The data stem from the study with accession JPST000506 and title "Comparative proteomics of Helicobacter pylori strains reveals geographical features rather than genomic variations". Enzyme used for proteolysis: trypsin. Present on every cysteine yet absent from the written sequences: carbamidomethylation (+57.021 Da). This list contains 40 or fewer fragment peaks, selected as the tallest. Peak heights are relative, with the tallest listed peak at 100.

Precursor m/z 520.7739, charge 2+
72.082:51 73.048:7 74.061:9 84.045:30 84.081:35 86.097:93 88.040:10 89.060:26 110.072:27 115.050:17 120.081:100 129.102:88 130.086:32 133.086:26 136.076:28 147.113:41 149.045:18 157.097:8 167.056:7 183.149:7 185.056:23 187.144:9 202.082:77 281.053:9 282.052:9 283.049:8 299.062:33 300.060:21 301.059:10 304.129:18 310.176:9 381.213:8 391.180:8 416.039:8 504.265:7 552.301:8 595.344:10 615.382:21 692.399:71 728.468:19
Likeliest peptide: SNFPLTAYK [confident, 99%]
Formula: C49H73N11O14; Calculated mass: 1039.5338 Da; Backbone bonds with an ion: 6 of 8
Fragment matches: immonium T 74.061, immonium K-NH3 84.081, immonium L/I 86.097, immonium F 120.081, y1-H2O 129.102, y1-NH3 130.086, immonium Y 136.076, y1 147.113, b2-NH3 185.056, b2 202.082, y2 310.176, y3 381.213, y5 595.344, y6 692.399